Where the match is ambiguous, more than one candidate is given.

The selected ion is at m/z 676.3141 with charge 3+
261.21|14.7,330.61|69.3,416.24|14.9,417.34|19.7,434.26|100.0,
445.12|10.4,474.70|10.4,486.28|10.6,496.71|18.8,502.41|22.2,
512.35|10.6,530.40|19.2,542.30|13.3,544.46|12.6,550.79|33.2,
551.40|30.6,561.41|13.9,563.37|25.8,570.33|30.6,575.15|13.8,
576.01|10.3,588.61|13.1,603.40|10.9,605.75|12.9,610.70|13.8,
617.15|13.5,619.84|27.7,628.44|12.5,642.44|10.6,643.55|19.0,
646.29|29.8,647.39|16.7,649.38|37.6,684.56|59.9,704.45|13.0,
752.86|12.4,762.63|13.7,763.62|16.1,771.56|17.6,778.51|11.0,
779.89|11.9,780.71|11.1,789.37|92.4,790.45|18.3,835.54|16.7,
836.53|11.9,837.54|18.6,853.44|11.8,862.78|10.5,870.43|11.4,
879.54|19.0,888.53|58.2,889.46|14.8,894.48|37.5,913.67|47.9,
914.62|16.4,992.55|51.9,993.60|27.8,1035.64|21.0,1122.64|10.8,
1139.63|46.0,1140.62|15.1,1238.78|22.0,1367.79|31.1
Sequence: NSSDFITNLFVEPEGSDR
How sure: 99%
PTMs: none
Calculated mass: 2025.9280 Da
Precursor error: -3.7 ppm
Matched intensity: 56%
Protein: Uncharacterized protein (mhp493, Q600G2)
Location: 1579-1596
Taxon: Mesomycoplasma hyopneumoniae
Specificity: one end was not made by the enzyme
Order not fixed by the main ion series: N1-S2, S3-F5, I6-N8, G15-R18
Explained peaks: 261.21 a3; 417.34 y4-NH3; 434.26 y4; 496.71 b9++; 551.40 b5; 561.41 b10-H2O++; 563.37 y5; 570.33 b10++; 575.15 y10++; 619.84 b11++; 642.44 y6-H2O; 684.56 b12++; 789.37 y7; 790.45 y7 isotope; 879.54 b8; 888.53 y8; 889.46 y8 isotope; 913.67 y16++; 992.55 b9; 993.60 b9 isotope; 1035.64 y9; 1122.64 b10-NH3; 1139.63 b10; 1140.62 b10 isotope; 1238.78 b11; 1367.79 b12

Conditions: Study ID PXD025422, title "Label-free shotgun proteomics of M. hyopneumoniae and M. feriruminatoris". Organisms in this study: Mesomycoplasma hyopneumoniae 232 and Mycoplasma feriruminatoris. Sample details: strain: 232; material: cells; medium: Hayflick medium without glucose with 0.5% sodium pyruvate; time: 48 h growth. Enzyme: trypsin. Instrument = LTQ Orbitrap Velos; fragmentation = CID. The fragment scans are low resolution (about ±0.5 m/z).